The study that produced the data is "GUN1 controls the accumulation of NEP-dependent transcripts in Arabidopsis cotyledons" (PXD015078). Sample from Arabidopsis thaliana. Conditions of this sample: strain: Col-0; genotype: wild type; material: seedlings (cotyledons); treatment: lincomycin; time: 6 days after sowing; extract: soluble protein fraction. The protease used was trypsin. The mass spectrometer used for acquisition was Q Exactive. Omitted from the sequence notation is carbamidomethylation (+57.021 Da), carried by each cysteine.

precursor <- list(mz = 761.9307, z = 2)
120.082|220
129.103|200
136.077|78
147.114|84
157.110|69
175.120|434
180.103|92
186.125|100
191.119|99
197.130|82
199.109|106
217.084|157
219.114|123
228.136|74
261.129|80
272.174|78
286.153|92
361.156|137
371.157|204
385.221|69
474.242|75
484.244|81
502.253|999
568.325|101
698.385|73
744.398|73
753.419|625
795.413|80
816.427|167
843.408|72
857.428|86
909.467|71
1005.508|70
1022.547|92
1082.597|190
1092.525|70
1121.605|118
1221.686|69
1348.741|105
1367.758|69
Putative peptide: RGNLPGAENLVVQR
Estimated confidence: fairly confident, 90%
Molecular formula: C64H111N23O20
Precursor error: +6.1 ppm
Explained intensity: 34%
Assigned peaks: 175.12: y1; 1082.60: y10; 795.41: b8; 909.47: b9; 1022.55: b10; 1121.61: b11; 1348.74: b13; 157.11: y1-H2O; 286.15: y2-NH3; 385.22: y3-NH3; 1005.51: b10-NH3; 753.42: precursor-NH3²⁺